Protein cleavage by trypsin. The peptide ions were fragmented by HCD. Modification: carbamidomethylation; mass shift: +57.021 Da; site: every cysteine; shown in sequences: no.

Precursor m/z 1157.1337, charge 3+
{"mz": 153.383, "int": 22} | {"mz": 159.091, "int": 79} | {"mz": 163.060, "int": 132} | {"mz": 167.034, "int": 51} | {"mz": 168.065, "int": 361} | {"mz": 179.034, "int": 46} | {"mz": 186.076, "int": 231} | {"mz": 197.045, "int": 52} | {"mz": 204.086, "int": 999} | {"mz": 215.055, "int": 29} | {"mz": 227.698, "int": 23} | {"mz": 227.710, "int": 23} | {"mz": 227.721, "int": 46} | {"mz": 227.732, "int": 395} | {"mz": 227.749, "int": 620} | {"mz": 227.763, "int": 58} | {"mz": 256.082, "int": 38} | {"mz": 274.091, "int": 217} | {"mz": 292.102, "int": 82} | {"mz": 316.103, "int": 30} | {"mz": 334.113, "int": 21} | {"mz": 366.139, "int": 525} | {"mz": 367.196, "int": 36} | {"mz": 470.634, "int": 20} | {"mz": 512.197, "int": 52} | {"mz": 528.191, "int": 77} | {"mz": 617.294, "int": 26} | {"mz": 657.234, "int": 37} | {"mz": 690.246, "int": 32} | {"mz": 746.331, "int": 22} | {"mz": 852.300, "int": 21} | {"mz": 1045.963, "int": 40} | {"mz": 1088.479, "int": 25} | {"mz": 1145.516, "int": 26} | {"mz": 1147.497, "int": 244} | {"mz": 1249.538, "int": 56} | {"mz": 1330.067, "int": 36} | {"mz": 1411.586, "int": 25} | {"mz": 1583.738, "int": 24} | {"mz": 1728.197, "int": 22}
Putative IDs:
  LDWLGNCSGLNDESYGYK plus an N-glycan near 1378 Da; its composition is open	0.90
Measured neutral mass: 3468.379 Da
What each peak is: 204.086: ox HexNAc; 366.139: ox HexHexNAc; 168.065: ox HexNAc-2H2O; 1147.497: Y1 2+; 186.076: ox HexNAc-H2O; 159.091: imm W; 528.191: ox Hex2HexNAc; 1045.963: Y0 2+; 1330.067: Y3 2+; 367.196: y3; 1145.516: y10; 617.294: y5; 1088.479: y9; 746.331: y6